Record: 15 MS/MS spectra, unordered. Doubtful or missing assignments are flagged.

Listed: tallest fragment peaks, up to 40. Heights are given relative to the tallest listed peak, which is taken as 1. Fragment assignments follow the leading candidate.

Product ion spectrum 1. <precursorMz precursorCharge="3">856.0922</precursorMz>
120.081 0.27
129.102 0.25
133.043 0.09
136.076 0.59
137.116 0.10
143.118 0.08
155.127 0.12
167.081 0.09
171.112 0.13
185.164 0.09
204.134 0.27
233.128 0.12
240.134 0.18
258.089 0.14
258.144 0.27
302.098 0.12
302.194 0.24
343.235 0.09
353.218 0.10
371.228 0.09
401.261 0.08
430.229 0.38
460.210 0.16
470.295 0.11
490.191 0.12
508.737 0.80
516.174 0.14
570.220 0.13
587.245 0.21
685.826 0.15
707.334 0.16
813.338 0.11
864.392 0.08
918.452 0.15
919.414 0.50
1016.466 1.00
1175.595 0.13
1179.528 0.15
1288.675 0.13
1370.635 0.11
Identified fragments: y2 +GK at 204.134, y4 +PE at 430.229, y6 +YN at 707.334, y8 +PD at 919.414, y8^2+ at 460.210, y9 +P at 1016.466, y9^2+ at 508.737, y10 +Y at 1179.528, b2 +LG at 171.112, b3 +S at 258.144, b4 +L at 371.228, b5 +V at 470.295, b8 +D(+57.02)EF at 918.452, b10 +KE at 1175.595, b11 +L at 1288.675, y1-H2O at 129.102, b3-H2O at 240.134, b4-H2O at 353.218, a2 at 143.118, a4 at 343.235, int D(+57.02)E at 302.098, int PDYN at 490.191, int PPDYN at 587.245, F immonium at 120.081, Y immonium at 136.076
First choice: LGSLVD(+57.02)EFKELVYPPDYNPEGK
P(correct): 25%
Also possible: LGSLVDE(+57.02)FKELVYPPDYNPEGK, probability 25%; LGSLVDEFKE(+57.02)LVYPPDYNPEGK, probability 10%; LGSLVDEFK(+57.02)ELVYPPDYNPEGK, probability 10%
Too few site-determining ions to place the modification firmly.

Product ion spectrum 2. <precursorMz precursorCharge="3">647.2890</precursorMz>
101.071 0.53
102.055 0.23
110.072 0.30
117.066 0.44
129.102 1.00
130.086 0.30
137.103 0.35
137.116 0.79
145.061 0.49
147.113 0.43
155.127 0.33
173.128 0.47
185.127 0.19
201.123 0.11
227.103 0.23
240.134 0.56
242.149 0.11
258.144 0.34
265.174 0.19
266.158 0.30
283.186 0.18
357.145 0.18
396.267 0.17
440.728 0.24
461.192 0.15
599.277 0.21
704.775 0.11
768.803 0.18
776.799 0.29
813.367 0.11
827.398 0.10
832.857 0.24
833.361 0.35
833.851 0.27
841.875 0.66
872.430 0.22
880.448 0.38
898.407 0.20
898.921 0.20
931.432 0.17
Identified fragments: y1 +K at 147.113, y7 at 872.430, y14^2+ at 813.367, y15^2+ +G at 841.875, y16^2+ +L at 898.407, b2 +GS at 145.061, b3 +L at 258.144, b15^2+ at 776.799, b16^2+ +L at 833.361, y1-H2O at 129.102, y1-NH3 at 130.086, y15-H2O^2+ at 832.857, b3-H2O at 240.134, b10-H2O^2+ at 461.192, a2 at 117.066, Q immonium at 101.071, E immonium at 102.055
First choice: GSLGSQGAKDEPEEELQK plus a calcium ion in place of two protons (+37.947 Da), site not determined
P(correct): 40%
Also possible: none close

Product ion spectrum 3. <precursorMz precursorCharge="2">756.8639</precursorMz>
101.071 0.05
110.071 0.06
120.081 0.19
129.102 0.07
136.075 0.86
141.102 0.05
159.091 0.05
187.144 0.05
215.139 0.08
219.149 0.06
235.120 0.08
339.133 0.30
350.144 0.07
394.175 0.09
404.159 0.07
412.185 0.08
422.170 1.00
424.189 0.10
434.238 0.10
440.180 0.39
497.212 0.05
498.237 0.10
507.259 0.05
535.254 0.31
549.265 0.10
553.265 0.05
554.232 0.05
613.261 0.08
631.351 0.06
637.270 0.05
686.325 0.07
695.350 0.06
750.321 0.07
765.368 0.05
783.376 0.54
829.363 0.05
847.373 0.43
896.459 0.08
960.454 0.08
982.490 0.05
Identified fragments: y4 at 498.237, y5 +D at 613.261, y6 +H at 750.321, y7 +P at 847.373, y7^2+ at 424.189, y8 +I at 960.454, b2 +(+27.99)-FY at 339.133, b3 +T at 440.180, b4 +L at 553.265, y1-H2O at 129.102, y4-CH4SO at 434.238, y5-CH4SO at 549.265, y6-CH4SO at 686.325, y7-CH4SO at 783.376, y7-H2O at 829.363, y8-CH4SO at 896.459, b3-H2O at 422.170, b4-H2O at 535.254, a3 at 412.185, int TL-CO at 187.144, int TL at 215.139, int PH at 235.120, int PHD at 350.144, int PHDF at 497.212, int PHDFG at 554.232, H immonium at 110.071, F immonium at 120.081, Y immonium at 136.075
First choice: (+27.99)-FYTLIPHDFGM(+15.99)K
P(correct): 85%
Also possible: none close
Monoisotopic mass: 1511.7119 Da; Bond coverage: 7 of 11; Protein match: Poly [ADP-ribose] polymerase 1 (PARP1, P09874); Residues: 736-747; Order taken from the database: F1-Y2, F9-K12

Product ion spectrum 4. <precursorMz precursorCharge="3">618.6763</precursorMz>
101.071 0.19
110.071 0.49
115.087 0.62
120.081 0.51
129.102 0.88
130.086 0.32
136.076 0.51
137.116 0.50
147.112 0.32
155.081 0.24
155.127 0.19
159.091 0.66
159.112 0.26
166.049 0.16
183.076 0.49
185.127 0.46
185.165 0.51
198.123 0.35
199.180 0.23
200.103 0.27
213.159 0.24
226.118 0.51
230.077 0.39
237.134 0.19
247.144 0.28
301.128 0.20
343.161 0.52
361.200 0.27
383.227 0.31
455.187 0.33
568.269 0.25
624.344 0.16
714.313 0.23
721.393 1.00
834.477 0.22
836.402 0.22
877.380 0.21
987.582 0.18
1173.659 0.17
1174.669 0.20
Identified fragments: y1 +K at 147.112, y8 at 987.582, y9 +W at 1173.659, b2 +(+26.02)-AQ at 226.118, b4 +ND at 455.187, b5 +L at 568.269, y1-H2O at 129.102, y1-NH3 at 130.086, a2 at 198.123, int NDL at 343.161, Q immonium at 101.071, W immonium at 159.091, y9 M+1 at 1174.669
First choice: (+26.02)-AQNDLIWNIKDELKK
P(correct): 35%
Also possible: none close

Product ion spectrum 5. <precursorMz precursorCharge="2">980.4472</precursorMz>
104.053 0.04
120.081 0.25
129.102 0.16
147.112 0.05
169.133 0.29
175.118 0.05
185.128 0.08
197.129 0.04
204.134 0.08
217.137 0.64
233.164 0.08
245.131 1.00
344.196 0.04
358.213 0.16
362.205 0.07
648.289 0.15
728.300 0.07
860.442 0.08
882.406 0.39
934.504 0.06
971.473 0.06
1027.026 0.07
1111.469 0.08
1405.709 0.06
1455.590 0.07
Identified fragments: no assignments
First choice: unknown

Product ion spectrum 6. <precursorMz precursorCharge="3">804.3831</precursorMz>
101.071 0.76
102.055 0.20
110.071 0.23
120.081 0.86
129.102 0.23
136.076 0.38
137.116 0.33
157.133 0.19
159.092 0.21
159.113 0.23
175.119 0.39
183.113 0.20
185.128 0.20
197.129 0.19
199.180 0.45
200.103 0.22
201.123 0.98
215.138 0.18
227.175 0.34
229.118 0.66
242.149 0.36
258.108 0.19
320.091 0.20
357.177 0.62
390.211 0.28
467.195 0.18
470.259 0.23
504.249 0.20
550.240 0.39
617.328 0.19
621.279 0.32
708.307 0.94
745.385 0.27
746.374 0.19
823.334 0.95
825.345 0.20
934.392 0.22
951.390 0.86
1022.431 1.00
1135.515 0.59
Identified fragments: y1 +R at 175.119, y3 +SQ at 390.211, y4 +C(+57.02) at 550.240, y5 +A at 621.279, y6 +S at 708.307, y7 +D at 823.334, y8 +Q at 951.390, y9 +A at 1022.431, y10 +L at 1135.515, b2 +VE at 229.118, b3 +Q at 357.177, b4 +L at 470.259, b5 +F at 617.328, b6 +Q at 745.385, y8-H2O^2+ at 467.195, a2 at 201.123, int LA-CO at 157.133, int LA at 185.128, int IL-CO at 199.180, int AQ at 200.103, int IL at 227.175, int QL at 242.149, int EQ at 258.108, int M(+15.99)N(+0.98)G at 320.091, Q immonium at 101.071, E immonium at 102.055, F immonium at 120.081
First choice: VEQLFQVM(+15.99)N(+0.98)GILAQDSAC(+57.02)SQR
P(correct): 90%
Also possible: none close
Monoisotopic mass: 2410.1257 Da; Bond coverage: 14 of 20; Protein match: DNA-dependent protein kinase catalytic subunit (PRKDC, P78527); Residues: 3764-3784; Order taken from the database: V1-E2, V7-I11, S19-Q20

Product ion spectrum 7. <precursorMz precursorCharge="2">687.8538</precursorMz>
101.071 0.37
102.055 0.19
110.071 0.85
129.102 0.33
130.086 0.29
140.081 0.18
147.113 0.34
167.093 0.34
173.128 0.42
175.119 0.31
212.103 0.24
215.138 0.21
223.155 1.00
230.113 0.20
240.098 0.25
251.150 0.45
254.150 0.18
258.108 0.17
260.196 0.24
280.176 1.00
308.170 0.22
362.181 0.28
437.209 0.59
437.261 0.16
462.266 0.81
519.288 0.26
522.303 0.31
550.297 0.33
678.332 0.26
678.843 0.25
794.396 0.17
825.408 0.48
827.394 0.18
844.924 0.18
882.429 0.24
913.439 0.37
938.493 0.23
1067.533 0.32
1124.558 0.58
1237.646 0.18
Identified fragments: y1 +R at 175.119, y4 +LSS at 462.266, y7 +FTD at 825.408, y8 +I at 938.493, y9 +E(+57.02) at 1124.558, y10 +I at 1237.646, b2 +HI at 251.150, b3 +E(+57.02) at 437.209, b4 +I at 550.297, b7 +FTD at 913.439, a2 at 223.155, a4 at 522.303, parent-H2O^2+ at 678.843, H immonium at 110.071
First choice: HIE(+57.02)IFTDLSSR
P(correct): 75%
Also possible: none close

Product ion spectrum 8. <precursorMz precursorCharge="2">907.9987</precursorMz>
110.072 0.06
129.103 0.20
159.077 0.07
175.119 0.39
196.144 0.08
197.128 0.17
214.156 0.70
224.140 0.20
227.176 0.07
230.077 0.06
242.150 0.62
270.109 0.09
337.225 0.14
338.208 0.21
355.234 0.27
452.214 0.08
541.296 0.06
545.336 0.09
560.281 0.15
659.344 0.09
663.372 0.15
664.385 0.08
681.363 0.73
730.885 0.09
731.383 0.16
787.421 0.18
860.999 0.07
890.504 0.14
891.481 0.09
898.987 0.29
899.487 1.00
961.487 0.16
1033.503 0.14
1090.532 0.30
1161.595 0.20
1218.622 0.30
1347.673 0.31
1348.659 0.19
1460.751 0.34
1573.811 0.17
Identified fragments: y1 +R at 175.119, y4 +ELK at 545.336, y7 +E(+57.02)TE at 961.487, y8 +E at 1090.532, y9 +K at 1218.622, y10 +E at 1347.673, y11 +L at 1460.751, y11^2+ at 730.885, y12^2+ +I at 787.421, b2 +QI at 242.150, b3 +I at 355.234, b2-H2O at 224.140, b3-H2O at 337.225, b3-NH3 at 338.208, a2 at 214.156, parent-H2O^2+ at 898.987, parent-NH3^2+ at 899.487, int II at 227.176, y11^2+ M+1 at 731.383
First choice: QIILEKEE(+57.02)TEELKR
P(correct): 35%
Also possible: QIILEKEETE(+57.02)ELKR, probability 35%
Too few site-determining ions to place the modification firmly.

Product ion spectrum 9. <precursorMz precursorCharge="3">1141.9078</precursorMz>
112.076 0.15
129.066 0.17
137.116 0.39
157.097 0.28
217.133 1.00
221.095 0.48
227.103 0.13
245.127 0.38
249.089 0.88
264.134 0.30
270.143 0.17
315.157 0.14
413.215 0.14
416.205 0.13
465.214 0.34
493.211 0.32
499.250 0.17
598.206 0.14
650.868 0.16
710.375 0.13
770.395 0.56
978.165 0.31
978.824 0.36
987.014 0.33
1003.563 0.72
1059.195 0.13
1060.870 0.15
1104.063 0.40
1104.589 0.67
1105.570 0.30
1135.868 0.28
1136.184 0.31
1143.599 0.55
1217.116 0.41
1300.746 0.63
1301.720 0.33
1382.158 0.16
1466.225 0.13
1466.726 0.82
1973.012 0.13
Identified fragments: y7 at 770.395, y9 +PK(+8.01) at 1003.563, y10 +T at 1104.589, y12 +PV at 1300.746, y12^2+ at 650.868, y19 at 1973.012, y19^2+ at 987.014, y21^2+ +PH at 1104.063, y23^2+ +PE at 1217.116, y29^2+ at 1466.225, y31^3+ +PF at 1059.195, b2 +M(+15.99)T at 249.089, b4 +PF at 493.211, a2 at 221.095, a4 at 465.214, parent-H2O^3+ at 1135.868, int PAT at 270.143, int PFPA at 413.215, int PATSAA at 499.250
First choice: M(+15.99)TPFPATSAAPEPHPSTSTAQPVTPK(+8.01)PTSQATR(+10.01)
P(correct): 90%
Also possible: none close
Monoisotopic mass: 3422.6895 Da; Bond coverage: 9 of 32; Protein match: Mediator of DNA damage checkpoint protein 1 (MDC1, Q14676); Residues: 1115-1147; Order taken from the database: M1-T2, P3-F4, P5-A10, P11-E12, P13-H14, P15-Q21, P22-V23, P25-K26, P27-R33

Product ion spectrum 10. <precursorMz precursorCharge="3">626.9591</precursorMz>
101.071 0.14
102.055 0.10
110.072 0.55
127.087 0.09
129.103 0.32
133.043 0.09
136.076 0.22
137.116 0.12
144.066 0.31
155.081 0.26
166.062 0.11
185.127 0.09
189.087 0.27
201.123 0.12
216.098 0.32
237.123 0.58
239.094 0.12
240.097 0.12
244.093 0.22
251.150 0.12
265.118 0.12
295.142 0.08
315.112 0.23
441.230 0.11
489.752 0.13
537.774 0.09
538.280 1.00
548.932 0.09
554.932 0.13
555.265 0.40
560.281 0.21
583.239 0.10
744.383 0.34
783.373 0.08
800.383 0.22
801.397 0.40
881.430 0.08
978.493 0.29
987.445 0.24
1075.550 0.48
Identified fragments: y1 +R(+10.01) at 185.127, y7 at 744.383, y8 +H at 881.430, y8^2+ at 441.230, y9 +P at 978.493, y9^2+ at 489.752, y10 +P at 1075.550, y10^2+ at 538.280, y15^2+ at 783.373, y16^3+ +P at 554.932, a2 at 189.087, int PGC(+57.02) at 315.112, Q immonium at 101.071, H immonium at 110.072, C(cam) immonium at 133.043
First choice: DTPGC(+57.02)ATTPPHSQASSVR(+10.01)
P(correct): 90%
Also possible: none close
Monoisotopic mass: 1877.8565 Da; Bond coverage: 7 of 17; Protein match: TATA box-binding protein-associated factor RNA polymerase I subunit C (TAF1C, Q15572); Residues: 827-844; Order taken from the database: D1-T2, G4-T8, S12-V17

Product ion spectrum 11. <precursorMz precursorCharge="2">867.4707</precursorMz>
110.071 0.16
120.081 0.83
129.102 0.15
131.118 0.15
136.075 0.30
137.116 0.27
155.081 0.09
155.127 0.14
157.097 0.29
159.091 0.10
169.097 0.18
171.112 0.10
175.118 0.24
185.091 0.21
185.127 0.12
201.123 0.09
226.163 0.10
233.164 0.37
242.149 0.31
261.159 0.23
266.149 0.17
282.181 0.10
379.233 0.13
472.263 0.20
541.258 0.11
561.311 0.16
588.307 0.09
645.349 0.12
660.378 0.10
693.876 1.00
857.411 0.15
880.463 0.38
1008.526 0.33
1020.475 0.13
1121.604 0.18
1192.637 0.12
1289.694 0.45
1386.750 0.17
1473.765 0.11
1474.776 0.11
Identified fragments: y1 +R at 175.118, y4 +AW(+15.99)L at 561.311, y5 +V at 660.378, y7 +GY at 880.463, y8 +Q at 1008.526, y9 +L at 1121.604, y10 +A at 1192.637, y11 +P at 1289.694, y11^2+ at 645.349, y12 +P at 1386.750, y12^2+ at 693.876, y13 +S at 1473.765, b2 +FL at 261.159, y3-H2O at 472.263, y10-NH3^2+ at 588.307, a2 at 233.164, int SP-CO at 157.097, int PA at 169.097, int VA at 171.112, int SP at 185.091, int AL at 185.127, int LS at 201.123, int LQ at 242.149, int PPA at 266.149, int PAL at 282.181, int PPAL at 379.233, F immonium at 120.081, Y immonium at 136.075, W immonium at 159.091, y13 M+1 at 1474.776
First choice: FLSPPALQGYVAW(+15.99)LR
P(correct): 70%
Also possible: none close

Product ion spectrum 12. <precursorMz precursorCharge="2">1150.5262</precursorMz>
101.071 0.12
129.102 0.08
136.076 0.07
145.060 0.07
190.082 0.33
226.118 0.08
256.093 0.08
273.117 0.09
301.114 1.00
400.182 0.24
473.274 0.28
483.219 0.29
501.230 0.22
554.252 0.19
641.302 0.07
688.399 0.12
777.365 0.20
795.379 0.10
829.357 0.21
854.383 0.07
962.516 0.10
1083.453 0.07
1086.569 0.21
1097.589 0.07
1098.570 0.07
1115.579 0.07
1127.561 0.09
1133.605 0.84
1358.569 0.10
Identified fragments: y5 at 473.274, y8 +HED at 854.383, y10 +DN at 1083.453, b2 +(+57.02)-DQ at 301.114, b3 +V at 400.182, b4 +T at 501.230, b7 +AQE at 829.357, y1-H2O at 129.102, b4-H2O at 483.219, b5-H2O at 554.252, a1 at 145.060, a2 at 273.117, Q immonium at 101.071
First choice: (+57.02)-DQVTAQEIFQDNHEDGPTAK
P(correct): 35%
Also possible: D(+57.02)QVTAQEIFQDNHEDGPTAK, probability 5%
Too few site-determining ions to place the modification firmly.

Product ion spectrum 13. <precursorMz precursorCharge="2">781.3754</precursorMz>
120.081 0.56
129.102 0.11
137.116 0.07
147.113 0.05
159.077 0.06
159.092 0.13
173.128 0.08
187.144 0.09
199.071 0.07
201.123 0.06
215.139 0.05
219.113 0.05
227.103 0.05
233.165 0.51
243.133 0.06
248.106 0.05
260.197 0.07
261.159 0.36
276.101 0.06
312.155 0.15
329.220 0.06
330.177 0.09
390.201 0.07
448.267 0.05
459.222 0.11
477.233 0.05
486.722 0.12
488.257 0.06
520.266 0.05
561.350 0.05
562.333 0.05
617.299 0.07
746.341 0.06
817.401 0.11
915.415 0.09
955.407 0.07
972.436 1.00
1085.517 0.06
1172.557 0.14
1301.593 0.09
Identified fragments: y4 at 617.299, y5 +E at 746.341, y7 +PE at 972.436, y7^2+ at 486.722, y8 +L at 1085.517, y9 +S at 1172.557, y10 +E at 1301.593, b2 +FL at 261.159, b3 +E at 390.201, b4 +S at 477.233, y7-NH3 at 955.407, b4-H2O at 459.222, a2 at 233.165, int SL-CO at 173.128, int SL at 201.123, int LE-CO at 215.139, int PE at 227.103, int LE at 243.133, F immonium at 120.081
First choice: FLESLPEEE(+57.02)QQR
P(correct): 30%
Also possible: none close

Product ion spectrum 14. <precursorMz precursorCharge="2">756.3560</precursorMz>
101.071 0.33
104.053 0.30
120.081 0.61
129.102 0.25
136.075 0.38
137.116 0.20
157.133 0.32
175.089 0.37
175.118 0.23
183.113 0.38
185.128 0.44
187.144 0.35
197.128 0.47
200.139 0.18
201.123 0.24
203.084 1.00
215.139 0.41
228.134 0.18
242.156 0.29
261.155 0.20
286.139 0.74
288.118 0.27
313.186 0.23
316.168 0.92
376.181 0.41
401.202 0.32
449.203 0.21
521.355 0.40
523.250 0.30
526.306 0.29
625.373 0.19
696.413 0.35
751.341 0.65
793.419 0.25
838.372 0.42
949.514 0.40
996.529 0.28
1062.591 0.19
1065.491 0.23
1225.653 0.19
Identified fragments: y3 +D(+57.02)GK at 376.181, y4 +F at 523.250, y6 +PM at 751.341, y7 +S at 838.372, y9 +VQ at 1065.491, b2 +MA at 203.084, b3 +I at 316.168, y1-H2O at 129.102, a2 at 175.089, Q immonium at 101.071, M immonium at 104.053, F immonium at 120.081
First choice: MAIMVQSPMFD(+57.02)GK
P(correct): 35%
Also possible: MAIMVQSPMFDGK(+57.02), probability 5%
Too few site-determining ions to place the modification firmly.

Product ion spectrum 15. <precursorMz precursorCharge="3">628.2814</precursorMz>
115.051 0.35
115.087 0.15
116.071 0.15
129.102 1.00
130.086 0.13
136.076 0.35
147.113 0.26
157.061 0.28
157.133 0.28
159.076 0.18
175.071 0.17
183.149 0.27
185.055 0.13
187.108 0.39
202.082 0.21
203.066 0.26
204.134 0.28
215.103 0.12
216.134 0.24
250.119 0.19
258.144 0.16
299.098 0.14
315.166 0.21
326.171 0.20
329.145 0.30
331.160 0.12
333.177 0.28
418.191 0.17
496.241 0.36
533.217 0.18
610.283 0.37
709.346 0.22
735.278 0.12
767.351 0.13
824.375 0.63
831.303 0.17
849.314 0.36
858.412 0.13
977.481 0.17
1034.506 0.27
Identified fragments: y1 +K at 147.113, y2 +E(+57.02) at 333.177, y3 +Y at 496.241, y4 +N at 610.283, y5 +V at 709.346, y6 +D at 824.375, y8 +PI at 1034.506, b2 +GG at 115.051, b3 +S at 202.082, b9 at 849.314, y1-H2O at 129.102, y1-NH3 at 130.086, y2-H2O at 315.166, b4-H2O at 299.098, b9-H2O at 831.303, int SS-H2O at 157.061, int SS at 175.071, int SD-H2O at 185.055, int DV-CO at 187.108, int SD at 203.066, int DV at 215.103, int SK at 216.134, int DPI at 326.171, int DVN at 329.145, int SKD at 331.160, int DSSK at 418.191, Y immonium at 136.076
First choice: GGSDDSSKDPIDVNYE(+57.02)K
P(correct): 75%
Also possible: none close

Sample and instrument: Sample origin: Homo sapiens. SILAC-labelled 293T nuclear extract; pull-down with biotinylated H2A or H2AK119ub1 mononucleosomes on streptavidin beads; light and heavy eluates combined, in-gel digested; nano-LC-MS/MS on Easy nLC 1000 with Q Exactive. Conditions of this sample: strain: HEK293T; material: nuclear extract pull-down; extract: mononucleosome pull-down, in-gel digest; bait: H2AK119ub1 mononucleosome and unmodified H2A mononucleosome mixed. The proteins were cleaved with trypsin. Instrument: Q Exactive; fragmentation: HCD.